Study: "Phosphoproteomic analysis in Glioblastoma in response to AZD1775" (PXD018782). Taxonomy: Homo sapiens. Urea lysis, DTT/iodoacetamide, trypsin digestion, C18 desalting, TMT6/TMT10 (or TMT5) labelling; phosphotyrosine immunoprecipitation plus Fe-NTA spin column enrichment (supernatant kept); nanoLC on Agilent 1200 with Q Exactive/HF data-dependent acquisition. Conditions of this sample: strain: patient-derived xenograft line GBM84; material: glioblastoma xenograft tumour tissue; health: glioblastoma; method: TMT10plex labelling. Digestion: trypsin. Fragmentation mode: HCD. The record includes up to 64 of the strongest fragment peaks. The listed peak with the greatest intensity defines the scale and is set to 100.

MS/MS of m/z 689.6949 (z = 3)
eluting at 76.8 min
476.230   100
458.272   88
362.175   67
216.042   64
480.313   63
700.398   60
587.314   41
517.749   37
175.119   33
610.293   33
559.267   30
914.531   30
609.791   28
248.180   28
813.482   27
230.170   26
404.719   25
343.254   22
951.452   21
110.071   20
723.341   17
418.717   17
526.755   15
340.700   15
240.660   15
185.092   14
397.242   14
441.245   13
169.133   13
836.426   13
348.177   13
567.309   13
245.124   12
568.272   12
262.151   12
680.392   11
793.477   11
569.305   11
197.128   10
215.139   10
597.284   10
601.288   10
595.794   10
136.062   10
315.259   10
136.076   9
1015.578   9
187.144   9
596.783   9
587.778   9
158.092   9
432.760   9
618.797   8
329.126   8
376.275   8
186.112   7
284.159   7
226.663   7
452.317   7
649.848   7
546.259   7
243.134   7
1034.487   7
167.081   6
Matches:
- (tmt)-IHY(ph)LDTTTLIEPVSR (99%)
PTMs: a TMT 6/10/11-plex tag on the N-terminus and phosphorylation on Y3
Chemical formula: C87[13C]4H149N21[15N]O30P
Calculated mass: 2066.0652 Da
Precursor error: -1.1 ppm
Explained intensity: 73%
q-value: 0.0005
Protein: Adapter molecule crk (CRK, P46108)
Location: 106-120
Order not shown by the fragments: P12-V13
Fragment annotation:
476.230   100 [b5++]
458.272   88 [y4]
362.175   67 [b3++]
216.042   64 [immonium Y(ph)]
480.313   63 [b2]
700.398   60 [y6]
587.314   41 [y5]
517.749   37 [b6-H2O++]
175.119   33 [y1]
610.293   33 [?]
559.267   30 [?]
914.531   30 [y8]
609.791   28 [?]
248.180   28 [?]
813.482   27 [y7]
230.170   26 [cleaved tag]
404.719   25 [?]
343.254   22 [b1]
951.452   21 [b5]
110.071   20 [immonium H]
723.341   17 [b3]
418.717   17 [b4++]
526.755   15 [b6++]
340.700   15 [?]
240.660   15 [b2++]
185.092   14 [?]
397.242   14 [?]
441.245   13 [y4-NH3]
169.133   13 [int PV-CO]
836.426   13 [b4]
348.177   13 [?]
567.309   13 [?]
245.124   12 [y2-NH3]
568.272   12 [b7-H2O++]
262.151   12 [y2]
680.392   11 [?]
793.477   11 [?]
569.305   11 [y5-H2O]
197.128   10 [int PV]
215.139   10 [int TL]
597.284   10 [?]
601.288   10 [?]
595.794   10 [?]
136.062   10 [?]
315.259   10 [a1]
136.076   9 [immonium Y]
1015.578   9 [y9]
187.144   9 [int TL-CO]
596.783   9 [?]
587.778   9 [?]
158.092   9 [y1-NH3]
432.760   9 [?]
618.797   8 [b8-H2O++]
329.126   8 [?]
376.275   8 [?]
186.112   7 [?]
284.159   7 [int PVS]
226.663   7 [?]
452.317   7 [a2]
649.848   7 [?]
546.259   7 [?]
243.134   7 [int IE]
1034.487   7 [b6-H2O]
167.081   6 [?]